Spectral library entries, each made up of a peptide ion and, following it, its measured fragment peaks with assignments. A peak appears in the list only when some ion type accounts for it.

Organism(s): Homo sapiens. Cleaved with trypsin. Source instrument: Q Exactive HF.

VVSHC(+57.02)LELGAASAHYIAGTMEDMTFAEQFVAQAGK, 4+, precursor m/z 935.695
147.112 21 y1
201.087 18 int(AE)
204.134 59 y2
215.084 17 int(TM-H2O)
221.128 17 int(TF-CO)
233.095 10 int(TM)
240.098 15 int(EQ-H2O)
245.077 16 int(ED)
249.123 9 int(TF)
258.109 9 int(EQ)
275.171 67 y3
376.118 28 int(MED)
385.216 18 y4-H2O
386.204 25 y4-NH3
403.230 31 y4
474.266 100 y5
476.211 10 int(FAEQ)
573.336 42 y6
583.269 22 b5
696.344 18 b6
716.852 17 b14^2
720.402 62 y7
798.387 30 b15^2
825.389 25 b7
831.430 28 y8-NH3
848.458 33 y8
854.929 35 b16^2
890.451 38 b17^2
938.485 33 b8
960.470 54 y9-NH3
969.475 34 b19^2
977.500 62 y9
995.492 15 b9
1048.543 85 y10
1066.524 25 b10
1099.518 18 b21^2
1157.035 53 b22^2
1195.611 52 y11
1264.065 22 b24-H2O^2
1264.571 37 b24-H2O^2 13C
1296.663 31 y12
Assignment confidence: 99%

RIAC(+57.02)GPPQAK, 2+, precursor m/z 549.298
147.113 52 y1
200.139 4 y2-H2O
218.150 31 y2
341.229 8 b3
443.257 7 y4
530.285 5 a5
540.783 5 precursor-NH3^2
541.251 4 b5-NH3
558.281 100 b5
638.306 7 b6-NH3
655.330 8 b6
852.445 17 a8
880.442 39 b8
923.488 8 a9
951.480 27 b9
Assignment confidence: 99%

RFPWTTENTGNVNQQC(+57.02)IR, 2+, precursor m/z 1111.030
175.118 44 y1
304.175 25 b2
431.207 8 y3-NH3
587.305 6 b4
818.396 7 y6
918.448 21 b7
1088.536 7 y9
1102.035 19 precursor-H2O^2
1102.521 100 precursor-NH3^2
1172.550 8 b10-H2O
1190.561 7 b10
1303.614 28 y11
1403.677 16 b12
1517.702 12 b13
1917.901 32 y16
2064.937 13 y17
Assignment confidence: 99%

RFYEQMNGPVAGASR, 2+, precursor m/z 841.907
155.082 4 int(GP)
157.109 20 y1-H2O
158.092 8 y1-NH3
175.119 48 y1
245.125 18 y2-NH3
262.152 4 y2
373.180 6 y4-NH3
390.207 14 y4
461.245 5 y5
596.287 25 b4
697.366 5 y8-NH3
714.387 16 y8
724.343 4 b5
828.424 8 y9
832.898 14 precursor-H2O^2
833.392 100 precursor-NH3^2
855.382 6 b6
969.419 8 b7
1026.450 19 b8
1087.532 26 y11
1194.564 14 a10
1205.549 4 b10-NH3
1216.589 7 y12
1222.556 5 b10
1293.612 7 b11
1379.628 15 y13
1421.660 7 b13
1508.677 6 b14
1526.703 30 y14
Assignment confidence: 99%